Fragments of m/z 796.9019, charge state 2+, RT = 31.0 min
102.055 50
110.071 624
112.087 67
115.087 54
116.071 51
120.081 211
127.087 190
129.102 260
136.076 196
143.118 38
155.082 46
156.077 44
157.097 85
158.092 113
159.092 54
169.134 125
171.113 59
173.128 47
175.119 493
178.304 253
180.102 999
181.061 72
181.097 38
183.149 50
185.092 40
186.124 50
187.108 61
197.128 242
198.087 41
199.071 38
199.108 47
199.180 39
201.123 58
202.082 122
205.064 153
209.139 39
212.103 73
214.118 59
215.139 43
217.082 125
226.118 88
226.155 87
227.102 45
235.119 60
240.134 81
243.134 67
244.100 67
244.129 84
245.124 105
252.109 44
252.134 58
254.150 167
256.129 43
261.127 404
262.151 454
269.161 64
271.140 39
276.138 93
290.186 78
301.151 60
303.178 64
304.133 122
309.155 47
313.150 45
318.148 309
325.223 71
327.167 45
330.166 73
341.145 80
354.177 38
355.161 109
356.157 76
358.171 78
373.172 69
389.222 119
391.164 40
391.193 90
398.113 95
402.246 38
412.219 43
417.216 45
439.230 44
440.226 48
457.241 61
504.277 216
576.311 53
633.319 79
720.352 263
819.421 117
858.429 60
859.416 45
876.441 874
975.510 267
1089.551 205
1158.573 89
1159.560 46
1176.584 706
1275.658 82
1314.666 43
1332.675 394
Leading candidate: LM(+15.99)GVSNVGVSEIESR
Certainty: confident
Also possible: none
Chemical formula: C65H113N19O25S
Calculated monoisotopic mass: 1591.7876 Da
Share of listed intensity explained: 60%
Bond coverage: 13 of 14
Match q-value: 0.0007
Source protein: Spectrin alpha chain (O3P69_001268, A0AAW0UPI8)
Organism: Scylla paramamosain
Precursor neutral mass: 1591.789 Da
Order taken from the database: L1-M2
Ions assigned: [(102.06, "Imm-E"), (112.09, "Imm-R-NH3"), (129.10, "int GV-CO"), (157.10, "int GV"), (158.09, "y1-NH3+"), (175.12, "y1+"), (186.12, "int NV-CO"), (187.11, "int VS"), (197.13, "b2-CH4SO+"), (199.07, "int SE-H2O"), (202.08, "int SN"), (205.06, "int M(+15.99)G"), (214.12, "int NV"), (215.14, "int EI-CO"), (217.08, "int SE"), (226.12, "int GVS-H2O"), (243.13, "int EI"), (244.13, "int GVS"), (245.12, "y2-NH3+"), (254.15, "b3-CH4SO+"), (261.13, "b2+"), (262.15, "y2+"), (271.14, "int NVG"), (301.15, "int VSN"), (304.13, "int M(+15.99)GV"), (318.15, "b3+"), (330.17, "int SEI"), (358.17, "int GVSN"), (373.17, "int GVSE"), (389.22, "a4+"), (391.16, "int M(+15.99)GVS"), (391.19, "y3+"), (417.22, "b4+"), (504.28, "y4+"), (633.32, "y5+"), (720.35, "y6+"), (819.42, "y7+"), (858.43, "y8-H2O+"), (859.42, "y8-NH3+"), (876.44, "y8+"), (975.51, "y9+"), (1089.55, "y10+"), (1158.57, "y11-H2O+"), (1159.56, "y11-NH3+"), (1176.58, "y11+"), (1275.66, "y12+"), (1314.67, "y13-H2O+"), (1332.68, "y13+")]

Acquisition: This one is from Scylla paramamosain. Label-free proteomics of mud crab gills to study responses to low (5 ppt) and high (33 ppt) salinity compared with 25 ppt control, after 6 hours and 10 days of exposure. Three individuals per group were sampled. The sample was digested using trypsin. For these measurements the instrument was Orbitrap Fusion Lumos and fragmentation was done by HCD.